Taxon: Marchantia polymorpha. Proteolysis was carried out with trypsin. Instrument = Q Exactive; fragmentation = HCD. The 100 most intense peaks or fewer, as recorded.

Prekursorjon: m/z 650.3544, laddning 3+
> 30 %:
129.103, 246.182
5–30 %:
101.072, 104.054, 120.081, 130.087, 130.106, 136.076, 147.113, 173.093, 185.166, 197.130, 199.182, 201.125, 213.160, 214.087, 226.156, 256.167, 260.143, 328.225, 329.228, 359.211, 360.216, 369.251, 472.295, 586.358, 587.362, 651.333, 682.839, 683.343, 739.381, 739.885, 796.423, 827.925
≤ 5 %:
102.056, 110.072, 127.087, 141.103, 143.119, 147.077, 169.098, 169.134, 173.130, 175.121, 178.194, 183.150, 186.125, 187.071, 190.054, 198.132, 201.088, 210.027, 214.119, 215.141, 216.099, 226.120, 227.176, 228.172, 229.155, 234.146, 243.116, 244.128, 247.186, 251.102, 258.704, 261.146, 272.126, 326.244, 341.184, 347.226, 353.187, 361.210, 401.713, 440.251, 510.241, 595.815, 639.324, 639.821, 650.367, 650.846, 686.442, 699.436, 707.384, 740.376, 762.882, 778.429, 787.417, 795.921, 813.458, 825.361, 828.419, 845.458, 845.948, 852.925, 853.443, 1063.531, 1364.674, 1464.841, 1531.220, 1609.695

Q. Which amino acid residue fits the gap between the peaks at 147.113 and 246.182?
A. gap=99.069; residue=valine (V); residue mass=99.068

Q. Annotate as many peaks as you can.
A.
- 147.113: y1
- 246.182: y2
- 361.210: y3
- 586.358: y5
- 699.436: y6
- 595.815: y10^2+
- 639.324: y11^2+
- 1364.674: y12
- 682.839: y12^2+
- 739.381: y13^2+
- 795.921: y14^2+
- 845.458: y15^2+
- 260.143: b2
- 359.211: b3
- 472.295: b4
- 129.103: y1-H2O
- 130.087: y1-NH3
- 228.172: y2-H2O
- 229.155: y2-NH3
- 707.384: y13-CH4SO^2+
- 787.417: y14-NH3^2+
- 813.458: y15-CH4SO^2+
- 243.116: b2-NH3
- 326.244: internal VIL
- 341.184: internal PKD
- 440.251: internal PKDV
- 101.072: imm Q
- 104.054: imm M
- 130.106: y1-H2O M+1
- 247.186: y2 M+1
- 261.146: b2 M+1
- 360.216: b3 M+1
- 587.362: y5 M+1
- 639.821: y11^2+ M+1
- 683.343: y12^2+ M+1
- 739.885: y13^2+ M+1
- 796.423: y14^2+ M+1

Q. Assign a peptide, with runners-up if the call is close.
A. MKVILSSQTM(+15.99)DIPKDVK - very high, 99%

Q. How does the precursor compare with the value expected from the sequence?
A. A theoretical m/z of 650.3531 puts the error at +2.1 ppm.

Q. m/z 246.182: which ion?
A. m/z 246.182: y2, the last 2 residues (VK), charge 1+.

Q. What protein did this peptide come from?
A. Large ribosomal subunit protein uL6 alpha-beta domain-containing protein (AXG93_1913s1940, A0A176WLA8), residues 1 to 17.